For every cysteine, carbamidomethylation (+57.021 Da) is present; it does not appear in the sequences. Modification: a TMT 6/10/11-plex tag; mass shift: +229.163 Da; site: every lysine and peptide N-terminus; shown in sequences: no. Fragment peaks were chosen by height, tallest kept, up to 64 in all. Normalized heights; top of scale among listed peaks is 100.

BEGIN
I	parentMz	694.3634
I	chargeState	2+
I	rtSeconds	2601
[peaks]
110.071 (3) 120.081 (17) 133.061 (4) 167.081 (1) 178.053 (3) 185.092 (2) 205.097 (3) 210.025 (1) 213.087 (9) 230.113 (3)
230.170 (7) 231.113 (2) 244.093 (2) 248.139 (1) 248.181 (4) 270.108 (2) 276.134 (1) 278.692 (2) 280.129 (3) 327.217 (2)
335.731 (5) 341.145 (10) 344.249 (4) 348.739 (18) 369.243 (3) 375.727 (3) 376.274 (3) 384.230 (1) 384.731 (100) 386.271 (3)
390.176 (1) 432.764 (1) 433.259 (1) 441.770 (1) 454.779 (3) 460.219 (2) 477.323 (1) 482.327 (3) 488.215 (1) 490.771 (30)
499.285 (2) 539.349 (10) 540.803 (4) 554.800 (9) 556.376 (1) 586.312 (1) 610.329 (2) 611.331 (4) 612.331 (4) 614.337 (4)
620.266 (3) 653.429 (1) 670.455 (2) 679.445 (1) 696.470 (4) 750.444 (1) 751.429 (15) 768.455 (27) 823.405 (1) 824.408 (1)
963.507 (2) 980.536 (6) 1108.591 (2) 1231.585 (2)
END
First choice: RLGPDPDQFGG
Posterior probability: 99%
Not ruled out: none
PTMs: only the fixed ones | Elemental formula: C58[13C]4H95N16[15N]O19 | Monoisotopic mass: 1386.7095 Da | Error: +2.0 ppm | Bond coverage: 8 of 10 | Neutral mass: 1386.712 Da
Fragment annotation:
- 384.731: b5++
- 490.771: b7++
- 768.455: b5+
- 120.081: imm(F)
- 751.429: b5-NH3+
- 341.145: PDQ internal
- 539.349: b3-NH3+
- 213.087: PD internal
- 554.800: b8++
- 230.170: tag ion
- 980.536: b7+
- 133.061: y2+
- 386.271: b1+
- 482.327: b2-NH3+
- 280.129: y3+
- 205.097: FG internal
- 620.266: y6+
- 375.727: b5-H2O++
- 963.507: b7-NH3+
- 270.108: GPD internal
- 185.092: PD-CO internal
- 244.093: DQ internal
- 1108.591: b8+
- 390.176: y4-H2O+
- 653.429: b4+
- 433.259: b6++
- 556.376: b3+
- 750.444: b5-H2O+
- 488.215: PDQF internal
- 248.139: QF-CO internal
- 276.134: QF internal

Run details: Protease used: trypsin.